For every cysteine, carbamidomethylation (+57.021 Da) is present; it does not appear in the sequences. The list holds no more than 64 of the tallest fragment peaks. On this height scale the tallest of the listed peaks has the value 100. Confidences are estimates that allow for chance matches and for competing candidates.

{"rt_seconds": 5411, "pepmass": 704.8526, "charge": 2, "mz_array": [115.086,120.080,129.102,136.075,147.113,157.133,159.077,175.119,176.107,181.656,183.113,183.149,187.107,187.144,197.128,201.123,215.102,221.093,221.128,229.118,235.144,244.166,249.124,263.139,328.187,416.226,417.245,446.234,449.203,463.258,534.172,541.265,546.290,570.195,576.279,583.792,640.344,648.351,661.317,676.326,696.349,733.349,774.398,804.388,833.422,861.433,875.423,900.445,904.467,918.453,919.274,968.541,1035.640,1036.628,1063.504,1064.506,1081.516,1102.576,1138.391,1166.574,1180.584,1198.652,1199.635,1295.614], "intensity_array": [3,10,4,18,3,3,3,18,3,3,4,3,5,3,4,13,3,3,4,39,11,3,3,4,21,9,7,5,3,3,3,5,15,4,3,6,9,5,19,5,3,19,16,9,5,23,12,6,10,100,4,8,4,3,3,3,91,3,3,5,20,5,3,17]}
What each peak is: 136.08 -> Y immonium, 175.12 -> y1, 187.11 -> internal DV-CO, 201.12 -> a2, 215.10 -> internal DV, 221.09 -> internal YG, 229.12 -> b2, 235.14 -> internal VY-CO, 263.14 -> internal VY, 328.19 -> b3, 417.25 -> y3, 541.27 -> y9²⁺, 546.29 -> y4, 661.32 -> y5, 774.40 -> y6, 861.43 -> y7, 900.45 -> y8-H2O, 918.45 -> y8, 1063.50 -> y9-H2O, 1064.51 -> y9-H2O M+1, 1081.52 -> y9, 1180.58 -> y10, 1295.61 -> y11
Proposed sequence: IDVYGSLDELER, almost certain
Modified residues: none | Calculated monoisotopic mass: 1407.6882 Da | Matched intensity: 69% | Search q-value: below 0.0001 | Protein match: Isoleucine--tRNA ligase (ileS, P9WFV3) | Location: 494-505 | Taxon: Mycobacterium tuberculosis | Neutral mass: 1407.691 Da | Order not shown by the fragments: L10-E11

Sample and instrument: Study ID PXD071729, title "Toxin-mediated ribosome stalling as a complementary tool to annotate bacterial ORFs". The sample analysed here came from Mycobacterium tuberculosis H37Rv. The protease used was trypsin. Spectrometer: Orbitrap Eclipse.